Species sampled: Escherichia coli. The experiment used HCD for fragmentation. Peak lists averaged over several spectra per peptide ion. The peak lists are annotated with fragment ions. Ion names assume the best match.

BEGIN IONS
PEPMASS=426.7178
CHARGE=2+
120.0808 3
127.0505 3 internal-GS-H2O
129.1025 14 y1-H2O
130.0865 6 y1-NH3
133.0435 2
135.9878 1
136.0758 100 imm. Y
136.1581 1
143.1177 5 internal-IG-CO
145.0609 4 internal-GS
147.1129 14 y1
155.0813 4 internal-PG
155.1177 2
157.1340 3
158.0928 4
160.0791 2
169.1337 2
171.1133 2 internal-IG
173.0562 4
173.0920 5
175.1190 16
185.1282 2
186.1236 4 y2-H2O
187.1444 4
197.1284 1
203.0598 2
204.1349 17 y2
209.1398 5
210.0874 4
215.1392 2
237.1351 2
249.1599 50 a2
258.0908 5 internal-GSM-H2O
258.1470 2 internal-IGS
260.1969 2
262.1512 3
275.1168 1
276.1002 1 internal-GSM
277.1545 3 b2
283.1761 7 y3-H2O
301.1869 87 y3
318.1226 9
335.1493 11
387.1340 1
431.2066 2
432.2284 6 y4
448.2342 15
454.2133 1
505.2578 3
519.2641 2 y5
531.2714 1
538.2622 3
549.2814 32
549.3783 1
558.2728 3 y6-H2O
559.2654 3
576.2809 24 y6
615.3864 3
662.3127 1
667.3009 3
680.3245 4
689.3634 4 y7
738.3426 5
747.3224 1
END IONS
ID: YIGSMPGK [very strong]
Modified residues: none; Formula: C38H61N9O11S; Calculated mass: 851.4211 Da; Matched intensity: 68%; Bonds covered: 7 of 7; Organism: Escherichia coli; Stretches of unproven order: none